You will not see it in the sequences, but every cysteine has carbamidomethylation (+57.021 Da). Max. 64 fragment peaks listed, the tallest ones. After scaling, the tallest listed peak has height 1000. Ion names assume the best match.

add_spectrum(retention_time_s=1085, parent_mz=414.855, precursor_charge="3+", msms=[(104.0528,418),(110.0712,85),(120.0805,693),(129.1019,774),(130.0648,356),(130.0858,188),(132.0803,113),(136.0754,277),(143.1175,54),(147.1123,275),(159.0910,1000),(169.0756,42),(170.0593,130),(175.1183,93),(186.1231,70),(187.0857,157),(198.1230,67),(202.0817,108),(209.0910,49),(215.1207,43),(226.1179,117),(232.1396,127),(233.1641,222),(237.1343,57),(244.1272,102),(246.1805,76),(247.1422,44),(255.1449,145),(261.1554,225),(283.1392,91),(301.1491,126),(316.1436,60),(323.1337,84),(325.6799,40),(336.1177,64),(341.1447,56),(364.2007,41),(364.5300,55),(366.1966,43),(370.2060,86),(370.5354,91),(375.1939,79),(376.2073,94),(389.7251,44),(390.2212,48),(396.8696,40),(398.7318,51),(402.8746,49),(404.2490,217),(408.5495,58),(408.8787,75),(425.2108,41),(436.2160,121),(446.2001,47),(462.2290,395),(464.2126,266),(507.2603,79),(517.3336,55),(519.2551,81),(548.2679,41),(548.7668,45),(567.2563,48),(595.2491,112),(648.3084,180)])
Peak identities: y1 147.1123 | y2 261.1554 | y3 375.1939 | y4 462.2290 | y5 648.3084 | b2 186.1231 | b3 301.1491 | b4 464.2126 | b5 595.2491 | y1-H2O 129.1019 | y1-NH3 130.0858 | y2-NH3 244.1272 | y5-NH3(2+) 316.1436 | b3-H2O 283.1392 | b4-H2O 446.2001 | a4 436.2160 | a5 567.2563 | internal-SN 202.0817 | internal-GDY 336.1177 | M immonium 104.0528 | Y immonium 136.0754 | W immonium 159.0910
Shortlist:
* KGDYMWSNNK | 0.99
Modifications: none
Chemical formula: C54H79N15O17S
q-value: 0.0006
Taxon: Salmo salar

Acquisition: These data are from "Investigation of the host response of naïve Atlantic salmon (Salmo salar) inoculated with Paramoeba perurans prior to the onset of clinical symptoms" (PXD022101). The biological material was derived from Salmo salar. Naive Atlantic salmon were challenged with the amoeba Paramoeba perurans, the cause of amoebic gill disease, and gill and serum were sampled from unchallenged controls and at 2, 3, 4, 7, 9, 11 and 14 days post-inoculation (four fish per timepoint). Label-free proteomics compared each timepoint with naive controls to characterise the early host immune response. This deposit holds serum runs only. Experimental condition: material: blood serum. enzyme=trypsin. MS2 spectra: HCD, acquired on Q Exactive.